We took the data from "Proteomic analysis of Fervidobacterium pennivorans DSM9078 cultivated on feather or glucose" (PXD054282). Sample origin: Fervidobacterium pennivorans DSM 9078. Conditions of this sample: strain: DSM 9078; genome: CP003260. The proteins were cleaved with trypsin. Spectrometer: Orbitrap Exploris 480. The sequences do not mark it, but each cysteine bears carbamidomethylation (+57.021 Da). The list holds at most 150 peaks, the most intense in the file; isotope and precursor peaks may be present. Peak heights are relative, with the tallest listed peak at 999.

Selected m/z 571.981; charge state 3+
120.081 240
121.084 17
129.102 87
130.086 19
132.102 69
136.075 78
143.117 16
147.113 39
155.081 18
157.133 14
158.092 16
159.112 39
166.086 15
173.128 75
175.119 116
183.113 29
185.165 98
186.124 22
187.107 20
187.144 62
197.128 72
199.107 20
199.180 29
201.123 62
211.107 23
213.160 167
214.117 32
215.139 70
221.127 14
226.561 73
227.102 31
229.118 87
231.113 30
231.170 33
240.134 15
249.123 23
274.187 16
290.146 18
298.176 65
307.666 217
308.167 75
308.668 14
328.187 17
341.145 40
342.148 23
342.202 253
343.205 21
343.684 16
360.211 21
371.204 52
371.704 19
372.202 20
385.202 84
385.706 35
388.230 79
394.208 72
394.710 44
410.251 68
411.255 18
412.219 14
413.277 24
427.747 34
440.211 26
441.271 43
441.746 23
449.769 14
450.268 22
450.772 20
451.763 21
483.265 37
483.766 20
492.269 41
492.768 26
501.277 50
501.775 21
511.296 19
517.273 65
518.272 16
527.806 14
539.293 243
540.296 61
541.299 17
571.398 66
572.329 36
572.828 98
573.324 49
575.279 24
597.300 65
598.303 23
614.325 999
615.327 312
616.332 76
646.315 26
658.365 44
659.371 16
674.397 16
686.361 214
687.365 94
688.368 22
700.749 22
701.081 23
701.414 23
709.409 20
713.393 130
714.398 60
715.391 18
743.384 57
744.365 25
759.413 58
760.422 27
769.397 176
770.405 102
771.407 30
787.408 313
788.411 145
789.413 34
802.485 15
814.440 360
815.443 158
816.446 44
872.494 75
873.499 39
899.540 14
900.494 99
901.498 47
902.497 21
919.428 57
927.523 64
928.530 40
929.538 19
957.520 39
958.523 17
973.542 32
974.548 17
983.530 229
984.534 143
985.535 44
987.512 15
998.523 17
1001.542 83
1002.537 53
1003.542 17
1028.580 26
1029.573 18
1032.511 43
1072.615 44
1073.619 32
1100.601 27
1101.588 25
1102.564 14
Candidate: RGPVEFTITVPENVR
Posterior probability: 99%
Modifications: none
Theoretical neutral mass: 1712.9210 Da
Bond coverage: 11 of 14
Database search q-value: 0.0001
Protein: Ribosome biogenesis GTPase YqeH (Ferpe_1604, H9UDS0)
Taxon: Fervidobacterium pennivorans
Neutral mass: 1712.921 Da
Interpreted peaks: 120.081 = Imm-F, 121.084 = Imm-F isotope, 155.081 = GP internal, 158.092 = y1-NH3, 173.128 = TV-CO internal, 175.119 = y1, 183.113 = TV-H2O internal, 186.124 = NV-CO internal, 187.144 = TI-CO internal, 197.128 = PV internal, 199.107 = PE-CO internal, 201.123 = TV internal, 211.107 = VE-H2O internal, 214.117 = NV internal, 215.139 = TI internal, 221.127 = FT-CO internal, 227.102 = PE internal, 229.118 = VE internal, 231.113 = FT-H2O internal, 249.123 = FT internal, 274.187 = y2, 298.176 = TVP internal, 307.666 = y5^2, 308.167 = y5^2 isotope, 308.668 = y5^2 2nd isotope, 341.145 = PEN internal, 343.684 = b6^2, 371.204 = y3-NH3, 385.202 = b7-H2O^2, 385.706 = b7-H2O^2 isotope, 388.230 = y3, 394.208 = b7^2, 394.710 = b7^2 isotope, 410.251 = b4, 411.255 = b4 isotope, 440.211 = VPEN internal, 441.746 = b8-H2O^2, 492.269 = b9-H2O^2, 492.768 = b9-H2O^2 isotope, 501.277 = b9^2, 501.775 = b9^2 isotope, 511.296 = a5, 517.273 = y4, 518.272 = y4 isotope, 539.293 = b5, 540.296 = b5 isotope, 541.299 = b5 2nd isotope, 597.300 = y5-NH3, 598.303 = y5-NH3 isotope, 614.325 = y5, 615.327 = y5 isotope, 616.332 = y5 2nd isotope, 658.365 = a6, 659.371 = a6 isotope, 686.361 = b6, 687.365 = PVEFTI internal, 688.368 = PVEFTI internal isotope, 713.393 = y6, 714.398 = y6 isotope, 759.413 = a7, 760.422 = a7 isotope, 769.397 = b7-H2O, 770.405 = b7-H2O isotope, 771.407 = b7-H2O 2nd isotope, 787.408 = b7, 788.411 = b7 isotope, 789.413 = b7 2nd isotope, 814.440 = y7, 815.443 = y7 isotope, 816.446 = y7 2nd isotope, 872.494 = a8, 873.499 = a8 isotope, 900.494 = b8, 901.498 = b8 isotope, 902.497 = b8 2nd isotope, 927.523 = y8, 928.530 = y8 isotope, 929.538 = y8 2nd isotope, 973.542 = a9, 974.548 = a9 isotope, 983.530 = b9-H2O, 984.534 = b9-H2O isotope, 985.535 = b9-H2O 2nd isotope, 1001.542 = b9, 1002.537 = b9 isotope, 1003.542 = b9 2nd isotope, 1028.580 = y9, 1072.615 = a10, 1073.619 = a10 isotope, 1100.601 = b10